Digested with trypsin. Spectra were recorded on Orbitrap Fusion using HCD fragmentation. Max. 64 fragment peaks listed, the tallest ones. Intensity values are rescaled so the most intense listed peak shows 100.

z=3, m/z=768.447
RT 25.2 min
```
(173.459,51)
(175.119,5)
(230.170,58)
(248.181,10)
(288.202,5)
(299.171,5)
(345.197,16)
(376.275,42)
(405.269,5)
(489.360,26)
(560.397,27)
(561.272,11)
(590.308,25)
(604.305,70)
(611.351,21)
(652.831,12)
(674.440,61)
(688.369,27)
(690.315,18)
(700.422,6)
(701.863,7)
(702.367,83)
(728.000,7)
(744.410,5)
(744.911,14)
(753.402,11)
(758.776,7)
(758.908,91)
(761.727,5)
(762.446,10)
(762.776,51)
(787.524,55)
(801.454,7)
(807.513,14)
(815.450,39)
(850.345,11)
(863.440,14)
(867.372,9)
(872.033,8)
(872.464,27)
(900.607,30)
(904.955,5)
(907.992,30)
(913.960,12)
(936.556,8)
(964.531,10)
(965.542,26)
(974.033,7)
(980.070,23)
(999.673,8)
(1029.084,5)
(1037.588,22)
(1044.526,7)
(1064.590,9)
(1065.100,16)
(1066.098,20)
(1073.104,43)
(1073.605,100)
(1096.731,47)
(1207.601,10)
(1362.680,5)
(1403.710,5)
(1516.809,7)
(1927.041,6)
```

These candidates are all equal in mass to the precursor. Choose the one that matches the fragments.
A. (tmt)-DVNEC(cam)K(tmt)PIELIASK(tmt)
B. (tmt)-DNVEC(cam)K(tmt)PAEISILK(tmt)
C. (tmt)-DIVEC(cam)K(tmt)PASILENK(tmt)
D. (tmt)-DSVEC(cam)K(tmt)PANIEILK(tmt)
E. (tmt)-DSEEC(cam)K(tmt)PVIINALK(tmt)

E, i.e. (tmt)-DSEEC(cam)K(tmt)PVIINALK(tmt). Matches (b and y ions) = 4 for A, 6 for B, 4 for C, 7 for D and 26 for E.

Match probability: 99%
Peak annotations: 376.275 y_1 +K(tmt); 489.360 y_2 +L; 560.397 y_3 +A; 674.440 y_4 +N; 787.524 y_5 +I; 900.607 y_6 +I; 999.673 y_7 +V; 1096.731 y_8 +P; 807.513 y_10^2+ +C(cam)K(tmt); 872.033 y_11^2+ +E; 936.556 y_12^2+ +E; 980.070 y_13^2+ +S; 345.197 b_1 +(tmt)-D; 561.272 b_3 +SE; 690.315 b_4 +E; 850.345 b_5 +C(cam); 1207.601 b_6 +K(tmt); 604.305 b_6^2+; 652.831 b_7^2+ +P; 702.367 b_8^2+ +V; 1516.809 b_9 +I; 758.908 b_9^2+; 815.450 b_10^2+ +I; 872.464 b_11^2+ +N; 907.992 b_12^2+ +A; 964.531 b_13^2+ +L; 762.446 precursor-18^3+; 762.776 precursor-17^3+; 299.171 internal INA; 230.170 whole tag